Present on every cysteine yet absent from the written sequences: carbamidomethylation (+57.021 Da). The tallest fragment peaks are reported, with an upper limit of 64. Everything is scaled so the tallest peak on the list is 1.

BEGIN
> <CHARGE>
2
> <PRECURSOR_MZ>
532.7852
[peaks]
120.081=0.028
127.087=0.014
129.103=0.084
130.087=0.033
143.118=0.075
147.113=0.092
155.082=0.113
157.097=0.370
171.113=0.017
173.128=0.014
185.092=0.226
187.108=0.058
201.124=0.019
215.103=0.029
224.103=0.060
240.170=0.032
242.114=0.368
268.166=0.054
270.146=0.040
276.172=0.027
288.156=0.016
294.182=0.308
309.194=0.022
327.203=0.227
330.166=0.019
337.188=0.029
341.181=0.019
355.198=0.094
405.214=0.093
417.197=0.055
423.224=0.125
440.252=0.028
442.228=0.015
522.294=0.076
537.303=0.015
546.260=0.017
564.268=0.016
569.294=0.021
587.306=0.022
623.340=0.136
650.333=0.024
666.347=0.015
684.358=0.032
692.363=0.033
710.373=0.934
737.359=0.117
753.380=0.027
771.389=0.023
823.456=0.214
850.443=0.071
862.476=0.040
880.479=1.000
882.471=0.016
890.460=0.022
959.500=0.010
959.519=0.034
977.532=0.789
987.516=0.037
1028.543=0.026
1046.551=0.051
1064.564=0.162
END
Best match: SPGISTVEFK - firm, 99%
Chemical formula: C48H77N11O16; Calculated monoisotopic mass: 1063.5550 Da; Precursor mass error: +0.8 ppm; Intensity explained: 90%; Bonds covered: 9 of 9; Species: Trichoplusia ni
Fragment annotation: 120.08 -> F immonium | 127.09 -> PG-CO internal | 129.10 -> y(1)-H2O | 130.09 -> y(1)-NH3 | 143.12 -> GI-CO internal | 147.11 -> y(1) | 155.08 -> PG internal | 157.10 -> a(2) | 171.11 -> GI internal | 173.13 -> IS-CO internal | 185.09 -> b(2) | 201.12 -> IS internal | 224.10 -> b(3)-H2O | 242.11 -> b(3) | 268.17 -> PGI internal | 270.15 -> STV-H2O internal | 276.17 -> y(2)-H2O | 288.16 -> STV internal | 294.18 -> y(2) | 327.20 -> a(4) | 330.17 -> TVE internal | 337.19 -> b(4)-H2O | 355.20 -> b(4) | 405.21 -> y(3)-H2O | 417.20 -> STVE internal | 423.22 -> y(3) | 442.23 -> b(5) | 522.29 -> y(4) | 623.34 -> y(5) | 692.36 -> y(6)-H2O | 710.37 -> y(6) | 753.38 -> b(8)-H2O | 771.39 -> b(8) | 823.46 -> y(7) | 862.48 -> y(8)-H2O | 880.48 -> y(8) | 959.52 -> y(9)-H2O | 977.53 -> y(9) | 1064.56 -> p

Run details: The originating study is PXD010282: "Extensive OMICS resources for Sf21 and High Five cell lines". The study's record names Spodoptera frugiperda and Trichoplusia ni. Proteolysis was carried out with trypsin. Processing: isotope clusters collapsed and converted to charge 1; other peaks left as measured.